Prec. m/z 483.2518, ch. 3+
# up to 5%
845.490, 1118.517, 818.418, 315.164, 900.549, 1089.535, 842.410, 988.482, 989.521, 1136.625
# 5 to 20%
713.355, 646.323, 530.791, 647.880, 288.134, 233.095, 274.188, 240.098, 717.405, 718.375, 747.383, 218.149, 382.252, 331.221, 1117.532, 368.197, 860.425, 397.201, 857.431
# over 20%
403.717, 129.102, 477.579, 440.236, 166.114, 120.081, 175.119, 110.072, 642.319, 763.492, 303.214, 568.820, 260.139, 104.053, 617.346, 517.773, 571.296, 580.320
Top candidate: EQRLDAFQERR [very strong, 99%]
Monoisotopic mass: 1446.7328 Da
Error: +0.5 ppm
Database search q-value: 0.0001
Protein: Scaffold attachment factor B2 (Safb2, Q80YR5)
Position in protein: 690-700
Neutral mass: 1446.734 Da
Identified fragments: y1 at 175.119; y2 at 331.221; y2^2 at 166.114; y5^2 at 368.197; y6^2 at 403.717; y8^2 at 517.773; y10^3 at 440.236; b5 at 642.319; b6 at 713.355; b7 at 860.425; b8 at 988.482; b9 at 1117.532; y4-NH3 at 571.296; b2-H2O at 240.098; b7-H2O at 842.410; a9 at 1089.535; precursor-NH3^3 at 477.579; imm(F) at 120.081

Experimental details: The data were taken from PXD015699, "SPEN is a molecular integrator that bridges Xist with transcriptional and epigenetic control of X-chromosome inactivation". Sample source (organism): Mus musculus. Sample details: material: nuclear extract; extract: GFP-trap immunoprecipitate. The proteins underwent trypsin digestion. How were the spectra acquired? On Q Exactive HF-X, using HCD.